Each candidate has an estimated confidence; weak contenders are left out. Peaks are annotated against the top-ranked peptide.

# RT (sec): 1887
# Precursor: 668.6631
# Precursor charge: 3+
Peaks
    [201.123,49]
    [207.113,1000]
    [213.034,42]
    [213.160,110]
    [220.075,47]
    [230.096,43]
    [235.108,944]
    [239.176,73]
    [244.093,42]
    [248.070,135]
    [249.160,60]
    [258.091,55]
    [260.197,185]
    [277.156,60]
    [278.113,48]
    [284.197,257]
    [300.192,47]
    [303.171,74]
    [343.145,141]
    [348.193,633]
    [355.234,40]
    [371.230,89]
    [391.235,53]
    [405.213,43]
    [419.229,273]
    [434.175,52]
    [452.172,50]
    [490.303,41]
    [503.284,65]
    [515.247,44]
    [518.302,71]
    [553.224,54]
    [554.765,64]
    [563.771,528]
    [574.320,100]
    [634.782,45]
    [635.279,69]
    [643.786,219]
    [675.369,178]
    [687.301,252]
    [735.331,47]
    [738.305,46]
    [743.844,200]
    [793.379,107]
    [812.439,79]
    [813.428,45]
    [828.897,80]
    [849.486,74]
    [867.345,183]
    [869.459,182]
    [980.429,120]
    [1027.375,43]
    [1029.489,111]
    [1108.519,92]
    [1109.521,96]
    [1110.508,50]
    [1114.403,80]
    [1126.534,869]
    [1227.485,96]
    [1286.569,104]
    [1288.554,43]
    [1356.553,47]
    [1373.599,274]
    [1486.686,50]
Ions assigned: 201.123 -> IS internal | 207.113 -> a2 | 213.160 -> VI internal | 220.075 -> SC(+57.02)-CO internal | 230.096 -> C(+57.02)P-CO internal | 235.108 -> b2 | 244.093 -> NE internal | 248.070 -> SC(+57.02) internal | 249.160 -> YL-CO internal | 258.091 -> C(+57.02)P internal | 260.197 -> y2 | 277.156 -> YL internal | 284.197 -> LAV internal | 300.192 -> VIS internal | 348.193 -> b3 | 371.230 -> y3-H2O | 391.235 -> a4 | 419.229 -> b4 | 452.172 -> PC(+57.02)GH internal | 490.303 -> a5 | 503.284 -> y4 | 515.247 -> y9++ | 518.302 -> b5 | 553.224 -> PC(+57.02)GHT internal | 554.765 -> y10-H2O++ | 563.771 -> y10++ | 574.320 -> y5 | 634.782 -> y11-H2O++ | 635.279 -> y11-NH3++ | 643.786 -> y11++ | 675.369 -> y6 | 687.301 -> y12++ | 735.331 -> y13-NH3++ | 743.844 -> y13++ | 793.379 -> y14++ | 828.897 -> y15++ | 1029.489 -> y9 | 1108.519 -> y10-H2O | 1109.521 -> y10-H2O M+1 | 1126.534 -> y10 | 1286.569 -> y11 | 1373.599 -> y12 | 1486.686 -> y13
Call: AYLAVISC(+57.02)PC(+57.02)GHTANEIK (0.99)
Mods: carbamidomethylation on C8 and carbamidomethylation on C10
Precursor error: +3.5 ppm
Explained intensity: 83%
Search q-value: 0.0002
Protein's organism: Galleria mellonella
Observed mass: 2002.967 Da
Residues the ladder does not order: A1-Y2, C10-H12, N15-E16, I17-K18

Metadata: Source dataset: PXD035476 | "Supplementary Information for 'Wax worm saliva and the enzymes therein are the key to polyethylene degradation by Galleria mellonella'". The sample was sourced from Galleria mellonella. Digest: trypsin. The experiment used Q Exactive HF as its mass spectrometer.